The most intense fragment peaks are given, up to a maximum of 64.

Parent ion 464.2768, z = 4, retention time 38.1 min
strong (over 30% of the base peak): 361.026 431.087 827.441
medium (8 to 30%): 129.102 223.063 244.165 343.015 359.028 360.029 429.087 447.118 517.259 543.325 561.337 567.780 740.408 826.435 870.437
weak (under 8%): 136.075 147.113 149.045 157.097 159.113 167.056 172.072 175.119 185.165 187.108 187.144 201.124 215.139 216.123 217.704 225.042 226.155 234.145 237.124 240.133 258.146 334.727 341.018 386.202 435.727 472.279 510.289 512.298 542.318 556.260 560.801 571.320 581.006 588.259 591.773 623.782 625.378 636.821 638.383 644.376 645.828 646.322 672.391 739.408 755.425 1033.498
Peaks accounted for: {"y1": 147.113, "y2": 244.165, "y3²⁺": 187.108, "y4": 472.279, "y6": 672.391, "y10²⁺": 560.801, "y16³⁺": 581.006, "b10²⁺": 542.318, "y1-H2O": 129.102, "y2-H2O": 226.155}
Candidate: IGPKKPLPDHVSIVEPK (90%)
Molecular formula: C86H144N22O23; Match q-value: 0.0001; Source protein: Small ribosomal subunit protein uS3 (Rps3, P62908); Protein's organism: Mus musculus; Order not fixed by the main ion series: G2-L7, P8-H10, S12-I13

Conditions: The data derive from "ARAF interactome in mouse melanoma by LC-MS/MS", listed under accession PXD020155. Sampled organism(s): Mus musculus. Conditions of this sample: strain: NRAS-mutated mouse melanoma cells; material: cultured melanoma cells; medium: HAM F-12 with 10% fetal bovine serum; extract: anti-ARAF immunoprecipitation, on-bead tryptic digest. Peptides were generated by digestion with trypsin. For these measurements the instrument was Q Exactive HF-X and fragmentation was done by HCD.